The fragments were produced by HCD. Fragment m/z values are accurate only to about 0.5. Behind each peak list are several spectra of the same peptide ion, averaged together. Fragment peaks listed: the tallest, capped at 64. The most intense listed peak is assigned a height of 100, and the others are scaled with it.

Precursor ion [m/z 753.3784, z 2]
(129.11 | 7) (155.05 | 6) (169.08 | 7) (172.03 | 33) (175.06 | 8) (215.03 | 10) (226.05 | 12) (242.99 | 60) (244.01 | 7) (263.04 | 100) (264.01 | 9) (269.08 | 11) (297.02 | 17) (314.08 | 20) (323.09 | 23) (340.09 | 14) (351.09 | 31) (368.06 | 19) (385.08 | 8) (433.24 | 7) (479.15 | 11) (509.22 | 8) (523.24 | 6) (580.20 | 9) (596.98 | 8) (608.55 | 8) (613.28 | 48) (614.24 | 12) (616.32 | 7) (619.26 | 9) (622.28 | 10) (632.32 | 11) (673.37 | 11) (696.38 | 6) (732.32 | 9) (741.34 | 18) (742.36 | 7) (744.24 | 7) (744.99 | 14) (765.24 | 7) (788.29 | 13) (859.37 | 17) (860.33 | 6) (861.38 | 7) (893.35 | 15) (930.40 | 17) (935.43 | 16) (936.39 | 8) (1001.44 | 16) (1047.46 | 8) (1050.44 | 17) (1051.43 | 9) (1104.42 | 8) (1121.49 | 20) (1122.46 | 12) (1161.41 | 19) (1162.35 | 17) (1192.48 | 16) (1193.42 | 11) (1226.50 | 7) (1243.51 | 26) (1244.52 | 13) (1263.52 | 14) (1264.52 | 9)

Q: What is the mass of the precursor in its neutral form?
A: 1504.742 Da, calculated as (m/z − 1.00728) × 2.

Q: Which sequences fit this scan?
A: NGAAAADGHKPGPVPF
Confidence in the match: 0.99

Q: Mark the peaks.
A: 263.04 (y2), 242.99 (b3), 613.28 (y6), 172.03 (b2), 1243.51 (b14), 1121.49 (y11), 314.08 (b4), 368.06 (b5-NH3), 741.34 (y7), 1050.44 (y10), 297.02 (b4-NH3), 1192.48 (y12), 935.43 (y9), 893.35 (b10), 1263.52 (y13), 1244.52 (b14 isotope), 614.24 (y6 isotope), 1122.46 (y11 isotope), 226.05 (b3-NH3), 1193.42 (y12 isotope), 632.32 (y13²⁺), 622.28 (b14²⁺), 215.03 (a3), 1051.43 (y10 isotope), 1264.52 (y13 isotope), 385.08 (b5), 936.39 (y9 isotope), 596.98 (y12²⁺), 1104.42 (y11-NH3), 1047.46 (b12), 1226.50 (b14-NH3), 765.24 (b9), 744.24 (precursor-H2O²⁺), 742.36 (y7 isotope), 861.38 (y8-NH3), 696.38 (y15²⁺), 155.05 (b2-NH3)

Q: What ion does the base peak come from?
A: It is y2 at m/z 263.04: the last 2 residues (PF), charge 1+.

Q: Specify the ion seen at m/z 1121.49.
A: The m/z 1121.49 peak is y11, meaning the last 11 residues (ADGHKPGPVPF), charge 1+.

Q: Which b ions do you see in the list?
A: b2, b3, b4, b5, b9, b10, b12 and b14.

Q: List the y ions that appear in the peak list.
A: y2, y6, y7, y9, y10, y11, y12, y13 and y15.